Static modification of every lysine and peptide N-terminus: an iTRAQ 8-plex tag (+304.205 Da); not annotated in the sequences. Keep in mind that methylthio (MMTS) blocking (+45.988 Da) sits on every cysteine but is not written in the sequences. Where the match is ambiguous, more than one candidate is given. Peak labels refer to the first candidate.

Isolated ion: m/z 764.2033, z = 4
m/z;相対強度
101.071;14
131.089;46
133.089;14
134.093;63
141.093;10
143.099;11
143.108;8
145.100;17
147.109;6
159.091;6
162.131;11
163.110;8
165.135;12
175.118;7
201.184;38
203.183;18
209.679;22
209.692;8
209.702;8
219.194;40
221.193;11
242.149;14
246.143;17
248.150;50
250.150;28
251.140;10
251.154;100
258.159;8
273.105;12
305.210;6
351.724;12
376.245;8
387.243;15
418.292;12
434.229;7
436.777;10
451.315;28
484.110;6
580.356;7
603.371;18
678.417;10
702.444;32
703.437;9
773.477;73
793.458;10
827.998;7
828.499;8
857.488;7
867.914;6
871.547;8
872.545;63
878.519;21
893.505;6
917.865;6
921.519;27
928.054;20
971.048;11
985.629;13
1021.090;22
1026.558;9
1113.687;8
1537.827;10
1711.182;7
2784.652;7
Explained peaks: y1 +K at 451.315, y2 +E at 580.356, y6²⁺ at 678.417, y8²⁺ +TE at 793.458, y9²⁺ +Q at 857.488, y11²⁺ +GA at 921.519, y12²⁺ +V at 971.048, b1 +L at 418.292, b4 +AGG at 603.371, b5 +V at 702.444, b6 +A at 773.477, b7 +V at 872.545, b8 +I at 985.629, b9 +Q at 1113.687, y13-NH3²⁺ at 1026.558, immonium Q at 101.071, intact tag at 305.210
Peptide call: LAGGVAVIQVGAQTETELKEK [very high]
PTMs: only the fixed ones; Theoretical neutral mass: 3052.7900 Da; Explained intensity: 30%; Cleavages seen: 13 of 20; Stretches of unproven order: A2-G4, G11-A12, T14-E15, T16-K19

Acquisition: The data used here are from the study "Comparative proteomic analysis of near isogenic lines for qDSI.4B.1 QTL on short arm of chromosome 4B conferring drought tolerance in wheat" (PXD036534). Biological source: Triticum aestivum. Near-isogenic wheat lines differing at the drought tolerance QTL qDSI.4B.1 on chromosome 4BS (tolerant versus susceptible isolines) were grown under well-watered or drought stress conditions, and flag leaves were sampled 7 days after anthesis. Leaf proteomes were compared by iTRAQ 8-plex labelling to find proteins behind the tolerance, with three biological replicates. Proteolysis was carried out with trypsin. Data acquired on Q Exactive HF.